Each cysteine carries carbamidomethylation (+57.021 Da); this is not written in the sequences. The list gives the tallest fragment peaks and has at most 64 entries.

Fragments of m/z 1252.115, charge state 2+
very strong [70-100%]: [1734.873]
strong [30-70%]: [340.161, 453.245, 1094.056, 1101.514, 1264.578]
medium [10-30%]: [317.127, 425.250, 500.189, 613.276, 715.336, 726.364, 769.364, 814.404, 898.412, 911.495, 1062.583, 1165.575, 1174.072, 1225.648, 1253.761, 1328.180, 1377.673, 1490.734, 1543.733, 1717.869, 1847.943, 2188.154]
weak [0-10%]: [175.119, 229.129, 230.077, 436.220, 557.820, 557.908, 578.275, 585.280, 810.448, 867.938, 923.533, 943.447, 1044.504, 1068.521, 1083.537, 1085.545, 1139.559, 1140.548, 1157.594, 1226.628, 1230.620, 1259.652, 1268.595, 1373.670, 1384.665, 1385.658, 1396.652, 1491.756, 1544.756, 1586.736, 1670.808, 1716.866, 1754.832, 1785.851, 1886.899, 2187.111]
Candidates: {"[+43.0058]-LCPGGQLPFLLYGTEVHTDTNK": 0.99}
Mods: carbamylation on the N-terminus
Chemical formula: C111H171N29O35S
Calculated monoisotopic mass: 2502.2213 Da
Share of listed intensity explained: 52%
Bonds covered: 12 of 21
From protein: Chloride intracellular channel protein 1 (CLIC1, O00299)
Protein's organism: Homo sapiens
Identified fragments:
mz,ion
1734.873,y15
340.161,PGGQ internal
1101.514,y10
1094.056,y20++
1264.578,y11
453.245,PGGQL internal
1377.673,y12
715.336,y6
769.364,b7
1174.072,y21++
1847.943,y16
814.404,y7
1717.869,y15-H2O 13C
317.127,b2
1490.734,y13
1716.866,y15-H2O
578.275,y5
943.447,y8
1085.545,y20-NH3++
867.938,y15++
2187.111,y20

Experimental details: This one is from Homo sapiens. Recorded for this sample: strain: NB4; material: cells; medium: RPMI-1640; method: label-free nanoLC-MS/MS, Q Exactive, Top10 HCD. Digested with trypsin. The peptide ions were fragmented by HCD.